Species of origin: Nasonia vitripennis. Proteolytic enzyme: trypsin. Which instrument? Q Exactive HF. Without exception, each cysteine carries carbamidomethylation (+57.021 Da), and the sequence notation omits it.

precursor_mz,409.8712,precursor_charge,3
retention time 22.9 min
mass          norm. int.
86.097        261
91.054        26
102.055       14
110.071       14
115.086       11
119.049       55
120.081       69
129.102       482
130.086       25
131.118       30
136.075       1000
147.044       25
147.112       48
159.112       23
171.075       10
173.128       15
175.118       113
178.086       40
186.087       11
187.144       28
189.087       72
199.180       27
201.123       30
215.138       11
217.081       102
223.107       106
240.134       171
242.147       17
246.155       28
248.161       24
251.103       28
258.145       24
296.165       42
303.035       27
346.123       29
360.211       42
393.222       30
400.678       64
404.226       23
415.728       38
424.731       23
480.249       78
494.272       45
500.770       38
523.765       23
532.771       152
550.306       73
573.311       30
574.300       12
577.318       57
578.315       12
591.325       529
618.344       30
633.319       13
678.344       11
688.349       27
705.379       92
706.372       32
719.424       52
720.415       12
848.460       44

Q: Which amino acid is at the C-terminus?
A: Arginine, written R.

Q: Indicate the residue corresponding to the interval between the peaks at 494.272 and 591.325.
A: Gap 97.053: proline (P), residue mass 97.053.

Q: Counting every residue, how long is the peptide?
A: Length: 10 residues.

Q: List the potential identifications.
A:
  YSEEKPTFAR, very high

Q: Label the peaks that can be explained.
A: imm(Y) at 136.075, y5 at 591.325, internal EK-H2O at 240.134, y9 2+ at 532.771, y1 at 175.118, a2 at 223.107, internal SE at 217.081, y8-H2O 2+ at 480.249, internal SE-CO at 189.087, imm(F) at 120.081, y6 at 719.424, y4 at 494.272, y7 at 848.460, y5 2+ at 296.165, y6 2+ at 360.211, y7-H2O 2+ at 415.728, y5-H2O at 573.311, y3 at 393.222, internal SEE at 346.123, b2 at 251.103, y2 at 246.155, internal EK at 258.145, y7 2+ at 424.731, y9-H2O 2+ at 523.765, imm(E) at 102.055, y5-NH3 at 574.300

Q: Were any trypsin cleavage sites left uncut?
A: No, none.

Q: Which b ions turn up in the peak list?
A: b2.

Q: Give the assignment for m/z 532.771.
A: The peak at m/z 532.771 is the ion y9 2+, which here means the last 9 residues (SEEKPTFAR), charge 2+.

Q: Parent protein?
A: Mitochondrial 2-oxoglutarate/malate carrier protein (100121678, A0A7M7G6N0), residues 106 to 115.